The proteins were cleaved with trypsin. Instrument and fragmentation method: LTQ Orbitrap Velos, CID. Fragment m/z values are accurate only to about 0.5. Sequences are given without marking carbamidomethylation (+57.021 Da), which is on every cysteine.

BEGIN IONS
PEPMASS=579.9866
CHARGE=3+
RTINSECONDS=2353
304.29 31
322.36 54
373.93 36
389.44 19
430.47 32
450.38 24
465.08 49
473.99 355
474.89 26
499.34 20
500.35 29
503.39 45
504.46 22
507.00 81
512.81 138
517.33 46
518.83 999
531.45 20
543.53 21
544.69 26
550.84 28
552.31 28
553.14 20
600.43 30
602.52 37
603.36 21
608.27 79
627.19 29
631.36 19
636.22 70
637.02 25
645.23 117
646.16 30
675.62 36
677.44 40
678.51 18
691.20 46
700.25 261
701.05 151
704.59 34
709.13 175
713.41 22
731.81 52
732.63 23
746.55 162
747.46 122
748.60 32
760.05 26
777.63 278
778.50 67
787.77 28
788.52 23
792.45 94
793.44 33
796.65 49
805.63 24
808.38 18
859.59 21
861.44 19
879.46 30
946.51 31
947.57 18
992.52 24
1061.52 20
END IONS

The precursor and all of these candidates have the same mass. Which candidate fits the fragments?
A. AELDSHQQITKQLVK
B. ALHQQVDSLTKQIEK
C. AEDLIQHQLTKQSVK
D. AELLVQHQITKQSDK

B, sequence ALHQQVDSLTKQIEK.

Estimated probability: 99%
Explained peaks: y4 (517.33), y6 (746.55), y7 (859.59), y8++ (473.99), y11++ (645.23), y12++ (709.13), y13++ (777.63), y13+++ (518.83), b3 (322.36), b4 (450.38), b6 (677.44), b7 (792.45), b8 (879.46), b9 (992.52), b14++ (796.65), y4-NH3 (500.35), y13-H2O+++ (512.81), y12-H2O++ or y12-NH3++ (700.25), b6 13C (678.51), b7 13C (793.44)